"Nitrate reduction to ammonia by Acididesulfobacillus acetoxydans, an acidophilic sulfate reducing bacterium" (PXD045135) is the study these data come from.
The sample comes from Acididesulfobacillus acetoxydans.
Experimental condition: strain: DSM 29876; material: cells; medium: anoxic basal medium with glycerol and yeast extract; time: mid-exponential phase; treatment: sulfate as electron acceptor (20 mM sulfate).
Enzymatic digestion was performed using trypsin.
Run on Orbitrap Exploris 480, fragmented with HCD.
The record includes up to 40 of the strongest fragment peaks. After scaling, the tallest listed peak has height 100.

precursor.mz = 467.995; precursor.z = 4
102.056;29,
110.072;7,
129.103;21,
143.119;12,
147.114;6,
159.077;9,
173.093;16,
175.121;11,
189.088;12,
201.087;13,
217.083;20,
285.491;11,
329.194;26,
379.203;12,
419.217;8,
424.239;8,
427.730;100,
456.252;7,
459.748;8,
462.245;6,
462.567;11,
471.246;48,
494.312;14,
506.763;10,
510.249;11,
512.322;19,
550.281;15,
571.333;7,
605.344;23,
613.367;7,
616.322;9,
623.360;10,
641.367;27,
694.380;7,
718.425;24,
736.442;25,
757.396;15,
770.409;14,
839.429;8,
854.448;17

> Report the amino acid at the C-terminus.
The residue is arginine (R).

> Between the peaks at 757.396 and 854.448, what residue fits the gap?
The peaks are 97.052 apart, matching proline (P) with residue mass 97.053.

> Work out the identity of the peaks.
427.730 y8++ | 471.246 y9++ | 102.056 imm(E) | 641.367 b5+ | 329.194 y3+ | 217.083 internal ES | 512.322 b4+ | 854.448 y8+ | 550.281 y11++ | 757.396 y7+ | 494.312 b4-H2O+ | 770.409 b6+ | 189.088 internal ES-CO | 379.203 y7++ | 175.121 y1+ | 285.491 y8+++ | 623.360 b5-H2O+ | 506.763 y10++ | 159.077 internal SA | 839.429 b7-H2O+ | 419.217 y8-NH3++ | 613.367 a5+ | 571.333 y5+ | 462.245 y9-H2O++

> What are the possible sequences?
1. LRLEEESASPGENKPGR | confident, 99%

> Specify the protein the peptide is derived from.
Alpha-methylacyl-CoA racemase (DEACI_1947, A0A8S0VWW0), residues 375 to 391.

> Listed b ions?
b4, b5 and b6.

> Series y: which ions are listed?
y1, y3, y5, y7, y8, y9, y10 and y11.

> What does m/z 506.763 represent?
m/z 506.763 is y10++: the last 10 residues (ASPGENKPGR), charge 2+.